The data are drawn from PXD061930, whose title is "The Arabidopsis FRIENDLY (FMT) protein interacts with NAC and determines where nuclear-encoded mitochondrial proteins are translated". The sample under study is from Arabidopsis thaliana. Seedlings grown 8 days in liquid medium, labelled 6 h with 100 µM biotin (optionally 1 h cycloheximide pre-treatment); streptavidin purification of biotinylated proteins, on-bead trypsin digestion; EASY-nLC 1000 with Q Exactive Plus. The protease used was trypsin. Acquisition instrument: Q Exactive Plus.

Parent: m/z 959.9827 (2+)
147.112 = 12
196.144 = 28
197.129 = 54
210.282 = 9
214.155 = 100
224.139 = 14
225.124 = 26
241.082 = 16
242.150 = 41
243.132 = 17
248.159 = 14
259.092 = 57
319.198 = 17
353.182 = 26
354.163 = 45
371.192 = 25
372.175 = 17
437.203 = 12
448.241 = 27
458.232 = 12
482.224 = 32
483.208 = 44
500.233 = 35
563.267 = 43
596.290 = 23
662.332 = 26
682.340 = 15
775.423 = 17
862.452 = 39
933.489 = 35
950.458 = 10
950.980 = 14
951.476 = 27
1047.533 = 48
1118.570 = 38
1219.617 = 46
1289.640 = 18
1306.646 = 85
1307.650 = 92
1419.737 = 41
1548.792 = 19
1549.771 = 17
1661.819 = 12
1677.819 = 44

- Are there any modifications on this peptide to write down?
  No reportable modification.

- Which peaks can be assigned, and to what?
  m/z 147.112: y1
m/z 214.155: a2
m/z 224.139: b2-H2O
m/z 225.124: b2-NH3
m/z 241.082: int(EE-H2O)
m/z 242.150: b2
m/z 243.132: int(IE)
m/z 248.159: y2
m/z 259.092: int(EE)
m/z 319.198: y3
m/z 353.182: b3-H2O
m/z 354.163: b3-NH3
m/z 371.192: b3
m/z 372.175: int(IEE)
m/z 448.241: y4
m/z 482.224: b4-H2O
m/z 483.208: b4-NH3
m/z 500.233: b4
m/z 563.267: y5
m/z 596.290: b5-NH3
m/z 662.332: y6
m/z 682.340: b6-H2O
m/z 775.423: y7
m/z 862.452: y8
m/z 933.489: y9
m/z 950.980: prec-H2O²⁺
m/z 951.476: prec-NH3²⁺
m/z 1047.533: y10
m/z 1118.570: y11
m/z 1219.617: y12
m/z 1306.646: y13
m/z 1307.650: y13 iso1
m/z 1419.737: y14
m/z 1548.792: y15
m/z 1677.819: y16

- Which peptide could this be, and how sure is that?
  {"QIEELSTANASLVDEATK": "99%"}

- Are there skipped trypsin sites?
  The peptide contains none.

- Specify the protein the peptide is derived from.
  Putative WEB family protein At1g65010, chloroplastic (At1g65010, F4I8B9), residues 683 to 700 (other genes whose proteins hold it: 4).

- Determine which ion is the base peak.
  For m/z 214.155, the assignment is a2: the first 2 residues (QI), charge 1+, minus CO.

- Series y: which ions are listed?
  y1, y2, y3, y4, y5, y6, y7, y8, y9, y10, y11, y12, y13, y14, y15 and y16.